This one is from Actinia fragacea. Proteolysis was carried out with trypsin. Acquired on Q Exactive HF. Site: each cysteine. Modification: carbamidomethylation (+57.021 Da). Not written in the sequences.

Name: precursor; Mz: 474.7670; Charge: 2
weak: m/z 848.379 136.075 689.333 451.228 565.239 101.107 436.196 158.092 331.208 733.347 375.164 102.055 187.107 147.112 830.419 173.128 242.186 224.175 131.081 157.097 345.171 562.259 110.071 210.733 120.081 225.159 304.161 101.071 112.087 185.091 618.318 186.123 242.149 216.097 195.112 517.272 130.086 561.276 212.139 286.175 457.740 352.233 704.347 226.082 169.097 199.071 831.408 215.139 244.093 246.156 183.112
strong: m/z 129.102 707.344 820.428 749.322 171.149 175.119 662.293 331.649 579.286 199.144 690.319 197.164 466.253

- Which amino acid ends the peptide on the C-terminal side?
  Residue: arginine (R).

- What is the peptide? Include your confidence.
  {"KLQQFER": "confident"}

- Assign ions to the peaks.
  - imm Q, 101.07
- a1, 101.11
- imm E, 102.06
- imm R-NH3, 112.09
- imm F, 120.08
- y1-NH3, 158.09
- y1, 175.12
- b2-H2O, 224.18
- b2-NH3, 225.16
- int LQ, 242.15
- b2, 242.19
- y2, 304.16
- y5-H2O++, 345.17
- b3-H2O, 352.23
- y3, 451.23
- prec-NH3++, 466.25
- y4-H2O, 561.28
- y4-NH3, 562.26
- y4, 579.29
- y5-H2O, 689.33
- y5-NH3, 690.32
- y5, 707.34
- y6, 820.43
Likely interfering peptide: VDDTADGVR (2+), giving y3 331.21, y5 517.27, y6 618.32, y7 733.35